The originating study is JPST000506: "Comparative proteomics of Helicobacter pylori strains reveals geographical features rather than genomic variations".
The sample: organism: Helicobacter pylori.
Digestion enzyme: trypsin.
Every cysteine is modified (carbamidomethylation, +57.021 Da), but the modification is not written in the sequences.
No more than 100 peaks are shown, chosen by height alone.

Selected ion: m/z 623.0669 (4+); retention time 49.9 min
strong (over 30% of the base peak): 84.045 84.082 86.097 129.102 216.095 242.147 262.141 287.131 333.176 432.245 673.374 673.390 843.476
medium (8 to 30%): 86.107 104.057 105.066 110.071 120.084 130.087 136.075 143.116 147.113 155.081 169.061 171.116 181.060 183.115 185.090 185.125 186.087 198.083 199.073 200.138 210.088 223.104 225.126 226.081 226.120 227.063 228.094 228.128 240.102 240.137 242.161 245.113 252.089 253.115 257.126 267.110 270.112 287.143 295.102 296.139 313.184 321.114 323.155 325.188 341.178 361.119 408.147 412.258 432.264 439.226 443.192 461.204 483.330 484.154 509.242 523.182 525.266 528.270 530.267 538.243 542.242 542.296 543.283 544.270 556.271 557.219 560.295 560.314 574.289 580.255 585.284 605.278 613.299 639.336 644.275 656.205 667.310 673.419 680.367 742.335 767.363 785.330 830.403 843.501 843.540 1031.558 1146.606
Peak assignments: 86.097 is immonium L/I; 216.095 is b2; 333.176 is y3; 84.045 is immonium Q-NH3; 673.390 is y6; 84.082 is immonium K-NH3; 262.141 is y2; 432.245 is y4; 129.102 is y1-H2O; 287.131 is b3; 843.501 is y8; 147.113 is y1; 270.112 is b3-NH3; 199.073 is b2-NH3; 543.283 is y5-NH3; 257.126 is internal-GQA; 412.258 is internal-GIIQ; 198.083 is b2-H2O; 560.295 is y5; 361.119 is internal-DGMG; 830.403 is b9; 313.184 is internal-QAI; 613.299 is b7-H2O; 130.087 is y1-NH3; 461.204 is b5; 443.192 is b5-H2O; 245.113 is y2-NH3; 1031.558 is y10; 542.296 is y5-H2O; 574.289 is b6; 742.335 is b8-NH3; 556.271 is b6-H2O; 1146.606 is y11
Suggested sequence: SQASSLGQAIANTNDGMGIIQVADK
Est. probability: 0.99
PTMs: none
Elemental formula: C102H173N31O39S
Calculated monoisotopic mass: 2488.2228 Da
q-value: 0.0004
Source protein: Flagellin A (flaA, P0A0S1)
Location: 56-80